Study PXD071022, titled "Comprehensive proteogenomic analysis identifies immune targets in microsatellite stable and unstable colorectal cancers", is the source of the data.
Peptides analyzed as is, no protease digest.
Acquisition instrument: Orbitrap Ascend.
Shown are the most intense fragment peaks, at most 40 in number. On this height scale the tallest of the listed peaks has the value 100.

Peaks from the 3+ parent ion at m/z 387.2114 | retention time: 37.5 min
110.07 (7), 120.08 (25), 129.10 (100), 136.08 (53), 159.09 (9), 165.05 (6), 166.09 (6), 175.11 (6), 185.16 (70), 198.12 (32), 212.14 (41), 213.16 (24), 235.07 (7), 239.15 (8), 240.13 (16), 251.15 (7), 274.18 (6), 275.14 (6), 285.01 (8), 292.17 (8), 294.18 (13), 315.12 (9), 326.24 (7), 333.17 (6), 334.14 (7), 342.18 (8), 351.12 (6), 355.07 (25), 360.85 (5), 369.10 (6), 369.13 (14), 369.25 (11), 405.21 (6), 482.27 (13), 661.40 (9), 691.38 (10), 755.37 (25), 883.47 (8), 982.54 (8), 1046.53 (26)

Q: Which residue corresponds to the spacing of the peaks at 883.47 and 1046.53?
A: The difference is 163.06, which corresponds to tyrosine (Y), residue mass 163.06.

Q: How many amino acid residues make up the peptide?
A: Number of residues: 9.

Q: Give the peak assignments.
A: 120.08 (immonium F) | 136.08 (immonium Y) | 166.09 (y1) | 294.18 (y2) | 334.14 (internal SM[+15.9949]V) | 405.21 (y3-NH3) | 691.38 (y6-CH4SO) | 755.37 (y6) | 883.47 (y7) | 982.54 (y8-CH4SO) | 1046.53 (y8)

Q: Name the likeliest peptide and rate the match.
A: IYKSM[+15.9949]VQKF
P(correct): 99%
Could also be: -

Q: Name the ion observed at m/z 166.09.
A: Ion y1 is the peak at m/z 166.09: the last residue (F), charge 1+.

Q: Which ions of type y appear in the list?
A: y1, y2, y6, y7 and y8.